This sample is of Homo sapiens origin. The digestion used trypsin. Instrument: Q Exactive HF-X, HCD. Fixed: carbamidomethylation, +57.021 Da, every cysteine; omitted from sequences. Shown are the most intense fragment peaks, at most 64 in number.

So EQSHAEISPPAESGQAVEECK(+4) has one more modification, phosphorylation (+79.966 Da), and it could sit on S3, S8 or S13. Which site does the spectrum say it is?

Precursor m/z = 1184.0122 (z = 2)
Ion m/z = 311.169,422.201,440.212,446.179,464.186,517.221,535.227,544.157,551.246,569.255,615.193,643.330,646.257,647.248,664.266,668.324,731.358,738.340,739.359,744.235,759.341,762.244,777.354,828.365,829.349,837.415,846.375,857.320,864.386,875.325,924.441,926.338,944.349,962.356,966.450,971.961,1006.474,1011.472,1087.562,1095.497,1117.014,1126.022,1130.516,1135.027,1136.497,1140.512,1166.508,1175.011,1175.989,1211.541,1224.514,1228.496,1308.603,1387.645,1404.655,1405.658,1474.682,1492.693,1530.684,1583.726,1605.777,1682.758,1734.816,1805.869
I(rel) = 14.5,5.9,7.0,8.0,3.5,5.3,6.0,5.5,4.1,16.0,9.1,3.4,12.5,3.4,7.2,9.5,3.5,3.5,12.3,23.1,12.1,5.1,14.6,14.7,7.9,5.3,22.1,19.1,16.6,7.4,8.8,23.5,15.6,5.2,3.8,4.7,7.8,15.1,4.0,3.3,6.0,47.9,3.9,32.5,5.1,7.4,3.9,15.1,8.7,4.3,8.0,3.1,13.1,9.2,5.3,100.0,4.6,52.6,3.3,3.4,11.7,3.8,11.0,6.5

For y14 at 1492.693, y15 at 1605.777 and y16 at 1734.816, S3 gives a match and placement on S8 gives none. There is a fit between y9 at 1011.472, y13 at 1405.658 and y14 at 1492.693 and S3, and none between y9 at 1011.472, y13 at 1405.658 and y14 at 1492.693 and S13. Site assignment: S3 (EQS(ph)HAEISPPAESGQAVEECK(+4)).

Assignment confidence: secure, 99%
Matched peaks: 311.169 (y2), 422.201 (y3-H2O), 440.212 (y3), 464.186 (b4-H3PO4), 535.227 (b5-H3PO4), 544.157 (b4-H2O), 551.246 (y4-H2O), 569.255 (y4), 615.193 (b5-H2O), 664.266 (b6-H3PO4), 668.324 (y5), 738.340 (y14-NH3(2+)), 739.359 (y6), 744.235 (b6-H2O), 762.244 (b6), 777.354 (b7-H3PO4), 857.320 (b7-H2O), 864.386 (b8-H3PO4), 875.325 (b7), 924.441 (y8), 944.349 (b8-H2O), 962.356 (b8), 971.961 (y18(2+)), 1006.474 (y19-H3PO4(2+)), 1011.472 (y9), 1135.027 (precursor-H3PO4(2+)), 1140.512 (y10), 1175.011 (precursor-H2O(2+)), 1211.541 (y11), 1308.603 (y12), 1387.645 (y13-H2O), 1405.658 (y13), 1474.682 (y14-H2O), 1492.693 (y14), 1530.684 (b15-H3PO4), 1605.777 (y15), 1734.816 (y16), 1805.869 (y17)